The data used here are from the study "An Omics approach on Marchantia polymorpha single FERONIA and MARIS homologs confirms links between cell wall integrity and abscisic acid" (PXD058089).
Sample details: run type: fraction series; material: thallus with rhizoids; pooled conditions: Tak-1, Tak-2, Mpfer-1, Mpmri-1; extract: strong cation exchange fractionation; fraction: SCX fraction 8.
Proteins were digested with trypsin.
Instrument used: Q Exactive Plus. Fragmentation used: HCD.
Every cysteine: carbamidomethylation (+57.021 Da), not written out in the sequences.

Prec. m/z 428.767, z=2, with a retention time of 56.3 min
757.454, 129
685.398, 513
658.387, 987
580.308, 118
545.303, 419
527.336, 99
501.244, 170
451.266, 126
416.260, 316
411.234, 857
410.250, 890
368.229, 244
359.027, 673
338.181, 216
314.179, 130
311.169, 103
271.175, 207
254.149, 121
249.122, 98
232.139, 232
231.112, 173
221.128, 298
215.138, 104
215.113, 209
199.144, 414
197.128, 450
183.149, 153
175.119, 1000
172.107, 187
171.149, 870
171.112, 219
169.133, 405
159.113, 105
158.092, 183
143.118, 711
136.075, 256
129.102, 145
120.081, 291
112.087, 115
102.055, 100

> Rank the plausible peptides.
1. VVLEALGR - very high

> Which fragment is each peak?
E immonium (102.06), R-17 immonium (112.09), y1-17 (158.09), a2 (171.15), y1 (175.12), b2 (199.14), y2-17 (215.11), y2 (232.14), y4 (416.26), y5 (545.30), y6 (658.39), y7 (757.45)

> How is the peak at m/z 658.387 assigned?
m/z 658.387: y6, the last 6 residues (LEALGR), charge 1+.